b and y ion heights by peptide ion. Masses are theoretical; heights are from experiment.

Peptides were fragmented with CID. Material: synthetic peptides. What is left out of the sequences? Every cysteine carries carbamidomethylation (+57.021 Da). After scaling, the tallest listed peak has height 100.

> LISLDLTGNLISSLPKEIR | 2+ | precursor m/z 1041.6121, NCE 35
* 288.203=1 "y_2"
* 314.207=1 "b_3"
* 417.246=6 "y_3"
* 427.292=1 "b_4"
* 542.318=7 "b_5"
* 545.341=4 "y_4"
* 578.358=1 "y_10²⁺"
* 635.380=1 "y_11²⁺"
* 642.393=100 "y_5"
* 655.403=2 "b_6"
* 714.414=4 "y_13²⁺"
* 755.477=22 "y_6"
* 756.450=7 "b_7"
* 770.956=30 "y_14²⁺"
* 813.472=4 "b_8"
* 828.470=7 "y_15²⁺"
* 833.493=2 "b_16²⁺"
* 842.509=30 "y_7"
* 885.012=7 "y_16²⁺"
* 927.515=12 "b_9"
* 928.528=40 "y_17²⁺"
* 929.541=94 "y_8"
* 954.556=2 "b_18²⁺"
* 985.070=4 "y_18²⁺"
* 1042.625=1 "y_9"
* 1153.683=9 "b_11"
* 1155.710=21 "y_10"
* 1240.715=5 "b_12"
* 1269.753=15 "y_11"
* 1326.774=49 "y_12"
* 1327.747=27 "b_13"
* 1427.822=37 "y_13"
* 1440.831=5 "b_14"
* 1537.884=1 "b_15"
* 1540.906=15 "y_14"
* 1655.933=10 "y_15"
* 1665.979=1 "b_16"
* 1769.017=1 "y_16"
* 1795.021=9 "b_17"
* 1856.049=2 "y_17"
* 1908.105=9 "b_18"

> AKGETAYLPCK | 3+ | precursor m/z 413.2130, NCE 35
* 129.084=5 "b_3²⁺"
* 147.113=1 "y_1"
* 154.075=1 "y_2²⁺"
* 200.139=3 "b_2"
* 202.602=6 "y_3²⁺"
* 244.129=1 "b_5²⁺"
* 257.161=1 "b_3"
* 259.144=6 "y_4²⁺"
* 279.648=14 "b_6²⁺"
* 307.143=1 "y_2"
* 340.675=20 "y_5²⁺"
* 361.179=13 "b_7²⁺"
* 376.194=2 "y_6²⁺"
* 386.203=3 "b_4"
* 404.196=100 "y_3"
* 426.718=1 "y_7²⁺"
* 466.248=1 "b_9²⁺"
* 487.251=3 "b_5"
* 491.239=1 "y_8²⁺"
* 517.280=15 "y_4"
* 519.750=2 "y_9²⁺"
* 546.263=2 "b_10²⁺"
* 558.288=18 "b_6"
* 583.797=1 "y_10²⁺"
* 680.344=17 "y_5"
* 721.352=13 "b_7"
* 751.381=1 "y_6"
* 834.436=2 "b_8"
* 852.428=1 "y_7"
* 981.471=1 "y_8"

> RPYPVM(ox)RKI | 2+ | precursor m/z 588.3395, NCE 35
* 254.161=2 "b_2"
* 260.197=2 "y_2"
* 282.170=1 "y_4²⁺"
* 307.176=1 "b_5²⁺"
* 380.231=1 "y_6²⁺"
* 380.694=1 "b_6²⁺"
* 416.298=1 "y_3"
* 417.224=3 "b_3"
* 458.745=26 "b_7²⁺"
* 510.289=7 "y_8²⁺"
* 514.277=9 "b_4"
* 522.792=100 "b_8²⁺"
* 613.346=2 "b_5"
* 759.455=3 "y_6"
* 760.381=2 "b_6"
* 916.482=1 "b_7"
* 922.518=2 "y_7"
* 1019.571=13 "y_8"
* 1044.577=1 "b_8"

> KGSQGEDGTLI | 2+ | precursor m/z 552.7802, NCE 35
* 186.124=1 "b_2"
* 229.622=1 "b_5²⁺"
* 245.186=24 "y_2"
* 273.156=1 "b_3"
* 294.143=1 "b_6²⁺"
* 346.234=1 "y_3"
* 351.656=1 "b_7²⁺"
* 380.167=1 "b_8²⁺"
* 401.214=4 "b_4"
* 403.255=3 "y_4"
* 430.691=17 "b_9²⁺"
* 458.236=2 "b_5"
* 487.233=95 "b_10²⁺"
* 518.282=6 "y_5"
* 587.278=13 "b_6"
* 647.325=1 "y_6"
* 702.305=9 "b_7"
* 704.346=5 "y_7"
* 759.327=5 "b_8"
* 832.405=1 "y_8"
* 860.374=100 "b_9"
* 919.437=1 "y_9"
* 973.458=97 "b_10"
* 976.458=1 "y_10"

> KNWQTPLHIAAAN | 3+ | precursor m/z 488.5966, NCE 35
* 204.098=3 "y_2"
* 215.116=1 "b_3²⁺"
* 243.145=1 "b_2"
* 275.135=1 "y_3"
* 279.145=1 "b_4²⁺"
* 329.669=5 "b_5²⁺"
* 346.172=1 "y_4"
* 355.203=1 "y_7²⁺"
* 378.195=1 "b_6²⁺"
* 403.730=2 "y_8²⁺"
* 429.224=1 "b_3"
* 434.737=1 "b_7²⁺"
* 454.253=1 "y_9²⁺"
* 459.256=1 "y_5"
* 503.267=1 "b_8²⁺"
* 518.283=1 "y_10²⁺"
* 557.283=1 "b_4"
* 559.809=1 "b_9²⁺"
* 595.327=10 "b_10²⁺"
* 596.315=1 "y_6"
* 611.322=1 "y_11²⁺"
* 630.846=40 "b_11²⁺"
* 658.331=4 "b_5"
* 666.365=100 "b_12²⁺"
* 709.399=1 "y_7"
* 755.383=1 "b_6"
* 806.452=1 "y_8"
* 868.468=1 "b_7"
* 907.500=1 "y_9"
* 1005.526=1 "b_8"

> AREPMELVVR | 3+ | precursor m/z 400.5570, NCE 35
* 175.119=17 "y_1"
* 179.098=1 "b_3²⁺"
* 187.132=4 "y_3²⁺"
* 228.146=6 "b_2"
* 243.674=36 "y_4²⁺"
* 274.187=38 "y_2"
* 293.144=15 "b_5²⁺"
* 308.195=10 "y_5²⁺"
* 357.666=100 "b_6²⁺"
* 373.256=73 "y_3"
* 414.208=78 "b_7²⁺"
* 422.241=4 "y_7²⁺"
* 454.241=16 "b_4"
* 463.742=40 "b_8²⁺"
* 486.340=94 "y_4"
* 486.763=94 "y_8²⁺"
* 513.276=12 "b_9²⁺"
* 564.813=1 "y_9²⁺"
* 585.281=20 "b_5"
* 615.382=30 "y_5"
* 714.324=18 "b_6"
* 746.423=1 "y_6"
* 827.408=5 "b_7"
* 926.476=1 "b_8"

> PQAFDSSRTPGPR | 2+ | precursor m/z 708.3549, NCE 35
* 226.119=33 "b_2"
* 272.172=4 "y_2"
* 297.156=27 "b_3"
* 329.193=5 "y_3"
* 342.201=2 "y_6²⁺"
* 385.717=1 "y_7²⁺"
* 426.246=77 "y_4"
* 429.233=100 "y_8²⁺"
* 444.224=14 "b_4"
* 445.212=4 "b_8²⁺"
* 486.746=8 "y_9²⁺"
* 495.736=1 "b_9²⁺"
* 527.294=43 "y_5"
* 544.262=1 "b_10²⁺"
* 559.251=75 "b_5"
* 560.281=25 "y_10²⁺"
* 572.773=2 "b_11²⁺"
* 595.799=24 "y_11²⁺"
* 646.283=4 "b_6"
* 659.829=13 "y_12²⁺"
* 683.395=11 "y_6"
* 733.315=1 "b_7"
* 770.427=4 "y_7"
* 857.459=95 "y_8"
* 889.416=34 "b_8"
* 972.486=15 "y_9"
* 990.464=36 "b_9"
* 1087.517=3 "b_10"
* 1119.554=2 "y_10"
* 1144.538=10 "b_11"
* 1190.591=3 "y_11"
* 1241.591=14 "b_12"

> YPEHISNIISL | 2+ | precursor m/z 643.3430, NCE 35
* 219.134=32 "y_2"
* 261.123=2 "b_2"
* 320.658=1 "b_5²⁺"
* 332.218=11 "y_3"
* 364.174=3 "b_6²⁺"
* 390.166=2 "b_3"
* 421.196=1 "b_7²⁺"
* 445.302=3 "y_4"
* 448.764=1 "y_8²⁺"
* 477.738=28 "b_8²⁺"
* 513.285=6 "y_9²⁺"
* 527.225=3 "b_4"
* 534.280=39 "b_9²⁺"
* 559.345=3 "y_5"
* 577.796=67 "b_10²⁺"
* 727.341=4 "b_6"
* 759.461=2 "y_7"
* 841.384=6 "b_7"
* 896.520=2 "y_8"
* 954.468=57 "b_8"
* 1025.563=7 "y_9"
* 1067.552=100 "b_9"
* 1122.615=1 "y_10"
* 1154.584=4 "b_10"

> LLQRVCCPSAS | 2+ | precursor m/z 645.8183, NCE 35
* 227.175=1 "b_2"
* 264.119=1 "y_3"
* 355.234=2 "b_3"
* 361.172=21 "y_4"
* 465.736=2 "b_7²⁺"
* 468.705=3 "y_8²⁺"
* 511.335=5 "b_4"
* 514.262=8 "b_8²⁺"
* 521.202=21 "y_5"
* 532.734=12 "y_9²⁺"
* 557.778=16 "b_9²⁺"
* 589.276=5 "y_10²⁺"
* 593.297=100 "b_10²⁺"
* 610.404=18 "b_5"
* 681.233=6 "y_6"
* 770.434=24 "b_6"
* 780.302=3 "y_7"
* 930.465=39 "b_7"
* 936.403=3 "y_8"
* 1027.518=1 "b_8"
* 1064.461=4 "y_9"
* 1114.550=2 "b_9"
* 1185.587=1 "b_10"